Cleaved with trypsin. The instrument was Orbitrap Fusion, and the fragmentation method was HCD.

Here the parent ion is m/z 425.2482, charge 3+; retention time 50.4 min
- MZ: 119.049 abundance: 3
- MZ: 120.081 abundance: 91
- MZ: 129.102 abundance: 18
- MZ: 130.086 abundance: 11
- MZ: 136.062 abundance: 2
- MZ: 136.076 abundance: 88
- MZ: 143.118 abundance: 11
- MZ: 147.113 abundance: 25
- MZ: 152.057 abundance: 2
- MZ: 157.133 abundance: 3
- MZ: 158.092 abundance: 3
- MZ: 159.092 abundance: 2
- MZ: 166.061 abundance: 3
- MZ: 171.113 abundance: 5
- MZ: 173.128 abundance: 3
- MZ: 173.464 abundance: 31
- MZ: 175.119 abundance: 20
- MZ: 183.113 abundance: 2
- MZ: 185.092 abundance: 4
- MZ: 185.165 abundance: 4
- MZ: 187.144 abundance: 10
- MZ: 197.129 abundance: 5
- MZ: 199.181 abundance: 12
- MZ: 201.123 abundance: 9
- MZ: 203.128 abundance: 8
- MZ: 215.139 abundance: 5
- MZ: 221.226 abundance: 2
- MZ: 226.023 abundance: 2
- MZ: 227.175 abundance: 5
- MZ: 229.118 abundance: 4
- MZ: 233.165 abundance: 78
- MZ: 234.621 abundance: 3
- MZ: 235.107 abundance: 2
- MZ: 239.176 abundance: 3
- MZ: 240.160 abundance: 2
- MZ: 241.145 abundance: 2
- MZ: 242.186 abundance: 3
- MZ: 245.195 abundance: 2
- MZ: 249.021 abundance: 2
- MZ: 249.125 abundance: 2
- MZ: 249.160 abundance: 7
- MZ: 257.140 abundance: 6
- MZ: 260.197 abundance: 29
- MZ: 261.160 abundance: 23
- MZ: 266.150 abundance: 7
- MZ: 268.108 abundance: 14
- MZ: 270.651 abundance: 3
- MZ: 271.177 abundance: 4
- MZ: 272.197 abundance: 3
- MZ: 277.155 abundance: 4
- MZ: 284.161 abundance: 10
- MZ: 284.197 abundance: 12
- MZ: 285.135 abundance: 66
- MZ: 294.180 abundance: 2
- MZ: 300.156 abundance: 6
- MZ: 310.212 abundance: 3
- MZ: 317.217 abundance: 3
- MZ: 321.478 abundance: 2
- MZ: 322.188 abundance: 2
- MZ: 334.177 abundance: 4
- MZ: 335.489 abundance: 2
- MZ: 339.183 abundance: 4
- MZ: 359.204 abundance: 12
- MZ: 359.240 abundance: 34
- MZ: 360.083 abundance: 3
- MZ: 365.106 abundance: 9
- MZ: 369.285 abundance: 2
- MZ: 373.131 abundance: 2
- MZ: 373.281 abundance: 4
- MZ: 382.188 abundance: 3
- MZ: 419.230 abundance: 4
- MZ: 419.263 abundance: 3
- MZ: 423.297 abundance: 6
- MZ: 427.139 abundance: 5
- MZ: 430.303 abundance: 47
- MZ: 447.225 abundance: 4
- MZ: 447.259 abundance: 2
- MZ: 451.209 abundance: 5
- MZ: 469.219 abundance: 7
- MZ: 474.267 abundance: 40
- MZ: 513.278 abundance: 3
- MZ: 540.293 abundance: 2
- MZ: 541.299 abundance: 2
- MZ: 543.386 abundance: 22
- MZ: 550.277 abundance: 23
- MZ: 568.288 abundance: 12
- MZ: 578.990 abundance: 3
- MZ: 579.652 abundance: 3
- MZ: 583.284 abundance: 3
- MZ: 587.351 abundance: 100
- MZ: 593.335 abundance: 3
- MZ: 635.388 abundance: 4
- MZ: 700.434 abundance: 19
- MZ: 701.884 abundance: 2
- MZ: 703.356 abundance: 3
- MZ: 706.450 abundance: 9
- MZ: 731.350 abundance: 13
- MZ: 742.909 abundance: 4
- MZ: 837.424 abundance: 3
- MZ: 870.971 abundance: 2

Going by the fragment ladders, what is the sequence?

The precursor at m/z 425.2482 with charge 3+ has a neutral mass of 1272.723 Da.

y series from the C-terminal end, starting value H2O + H+ (19.018):
y1 147.113: +128.095 = K
y2 260.197: +113.084 = L/I
y3 373.281: +113.084 = L/I
y4 430.303: +57.022 = G
y5 543.386: +113.083 = L/I
y6 706.450: +163.064 = Y
From the final y ion to the full peptide (MH+): 567.28 = an unread stretch

Take a proton (1.007) as the start and read the b series from the N-terminus:
b2 285.135: +284.128 = a gap, perhaps F + H
b3 382.188: +97.053 = P
b4 469.219: +87.031 = S
b5 568.288: +99.069 = V
b6 731.350: +163.062 = Y

These steps get as far as [284.128]PSVYLGLLK, leaving the gaps open. Each L may be isoleucine.

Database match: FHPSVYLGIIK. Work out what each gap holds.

The gap of 284.128 is FH, calculated 284.127.
Peptide mass: 1272.723 Da (calculated).

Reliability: 0.99
What each peak is: 147.113 is y1, 260.197 is y2, 373.281 is y3, 187.144 is y3++, 430.303 is y4, 543.386 is y5, 272.197 is y5++, 706.450 is y6, 285.135 is b2, 382.188 is b3, 469.219 is b4, 568.288 is b5, 731.350 is b6, 129.102 is y1-H2O, 130.086 is y1-NH3, 242.186 is y2-H2O, 451.209 is b4-H2O, 550.277 is b5-H2O, 257.140 is a2, 540.293 is a5, 703.356 is a6, 143.118 is LG-CO internal, 171.113 is LG internal, 185.092 is PS internal, 199.181 is II-CO internal, 227.175 is II internal, 249.160 is YL-CO internal, 266.150 is PSV-H2O internal, 277.155 is YL internal, 284.161 is PSV internal, 284.197 is LGI internal, 334.177 is YLG internal, 447.225 is PSVY internal, 447.259 is YLGI internal, 120.081 is imm(F), 136.076 is imm(Y)